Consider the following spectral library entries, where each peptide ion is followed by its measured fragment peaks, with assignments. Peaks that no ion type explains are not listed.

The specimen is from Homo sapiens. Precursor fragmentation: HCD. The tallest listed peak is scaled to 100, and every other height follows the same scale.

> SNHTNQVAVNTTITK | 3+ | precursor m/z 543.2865
110.072 19 imm. H
129.103 19 y1-H2O
143.118 27 int. VA-CO
147.114 8 y1
171.114 16 int. VA
216.099 29 int. TN
230.151 8 y2-H2O
248.162 36 y2
321.134 15 b3-H2O
361.247 27 y3
440.193 17 b4
462.295 19 y4
536.224 15 b5-H2O
537.210 8 b5-NH3
554.235 18 b5
563.343 35 y5
659.375 8 y6-H2O
660.364 22 y6-NH3
664.281 19 b6-H2O
665.273 30 b6-NH3
677.387 94 y6
682.292 96 b6
759.434 15 y7-NH3
776.452 80 y7
781.365 21 b7
829.479 8 y8-H2O
847.491 100 y8
852.401 17 b8
Confidence: confident

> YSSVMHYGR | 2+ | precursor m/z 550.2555
110.073 30 imm. H
136.077 86 imm. Y
175.121 14 y1
223.110 33 a2
232.143 14 y2
233.094 14 b2-H2O
251.105 19 b2
266.638 11 y4 2+
320.127 37 b3-H2O
332.158 17 y5 2+
395.207 38 y3
416.204 12 y7-H2O 2+
425.209 26 y7 2+
468.725 39 y8 2+
532.268 69 y4
541.255 10 parent-H2O 2+
541.743 14 parent-NH3 2+
663.308 100 y5
762.378 33 y6
849.407 69 y7
936.444 46 y8
Confidence: confident